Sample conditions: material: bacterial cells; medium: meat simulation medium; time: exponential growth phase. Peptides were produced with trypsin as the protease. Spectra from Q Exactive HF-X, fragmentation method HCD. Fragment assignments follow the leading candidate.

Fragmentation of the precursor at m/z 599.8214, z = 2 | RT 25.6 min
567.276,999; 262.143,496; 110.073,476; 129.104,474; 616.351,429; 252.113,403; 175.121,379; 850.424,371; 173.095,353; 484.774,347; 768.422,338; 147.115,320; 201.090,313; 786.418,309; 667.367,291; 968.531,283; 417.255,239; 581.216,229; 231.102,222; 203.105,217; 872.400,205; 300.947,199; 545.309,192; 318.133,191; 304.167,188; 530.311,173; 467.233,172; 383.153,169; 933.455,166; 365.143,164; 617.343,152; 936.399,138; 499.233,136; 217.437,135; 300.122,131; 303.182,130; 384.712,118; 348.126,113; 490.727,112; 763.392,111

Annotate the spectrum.
imm H at 110.073, y1 at 175.121, a2 at 203.105, b2 at 231.102, b3-H2O at 300.122, y2 at 303.182, b3 at 318.133, y6²⁺ at 384.712, y8²⁺ at 484.774, y4 at 530.311, y5 at 667.367, y6 at 768.422, y8 at 968.531

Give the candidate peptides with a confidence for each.
TESLTHQVQR (prob. 0.99)

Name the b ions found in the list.
b2 and b3.

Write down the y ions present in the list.
y1, y2, y4, y5, y6 and y8.